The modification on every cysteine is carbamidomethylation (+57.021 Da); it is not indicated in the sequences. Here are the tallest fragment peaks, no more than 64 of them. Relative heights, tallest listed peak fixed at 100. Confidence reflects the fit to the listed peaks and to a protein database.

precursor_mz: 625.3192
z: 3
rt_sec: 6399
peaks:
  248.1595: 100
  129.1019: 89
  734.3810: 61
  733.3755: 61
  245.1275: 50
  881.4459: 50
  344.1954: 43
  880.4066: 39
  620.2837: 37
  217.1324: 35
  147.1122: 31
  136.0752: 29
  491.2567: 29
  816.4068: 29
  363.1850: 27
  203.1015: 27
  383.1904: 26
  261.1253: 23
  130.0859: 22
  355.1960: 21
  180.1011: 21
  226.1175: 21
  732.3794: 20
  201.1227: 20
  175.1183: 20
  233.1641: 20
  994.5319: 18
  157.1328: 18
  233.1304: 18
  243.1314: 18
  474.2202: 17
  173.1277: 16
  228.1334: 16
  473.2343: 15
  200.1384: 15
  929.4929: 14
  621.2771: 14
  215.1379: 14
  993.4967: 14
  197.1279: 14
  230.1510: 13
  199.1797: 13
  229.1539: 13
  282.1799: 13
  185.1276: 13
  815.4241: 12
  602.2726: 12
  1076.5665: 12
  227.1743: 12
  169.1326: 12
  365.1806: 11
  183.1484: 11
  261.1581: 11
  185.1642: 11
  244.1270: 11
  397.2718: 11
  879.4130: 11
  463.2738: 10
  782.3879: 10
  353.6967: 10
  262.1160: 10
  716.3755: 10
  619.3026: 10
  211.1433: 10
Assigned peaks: 248.1595 (y2); 129.1019 (y1-H2O); 734.3810 (b6); 733.3755 (y6); 881.4459 (b7); 344.1954 (int. PFV); 880.4066 (y7); 620.2837 (y5); 147.1122 (y1); 816.4068 (y7-CH4SO); 363.1850 (y3); 130.0859 (y1-NH3); 994.5319 (b8); 474.2202 (y4-NH3); 473.2343 (y4-H2O); 929.4929 (y8-CH4SO); 993.4967 (y8); 230.1510 (y2-H2O); 602.2726 (y5-H2O); 716.3755 (b6-H2O); 619.3026 (precursor-H2O+++)
Hits:
#1 FN[Deamidated]KPFVFLM[Oxidation]IEQN[Deamidated]TK, 0.65
#2 something unlisted, 0.35

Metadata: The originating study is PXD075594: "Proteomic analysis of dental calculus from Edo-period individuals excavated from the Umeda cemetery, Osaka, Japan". The origin of the sample is Homo sapiens. Conditions of this sample: material: dental calculus (archaeological). Digestion of the proteins employed trypsin. Which instrument and fragmentation? Q Exactive Plus and HCD.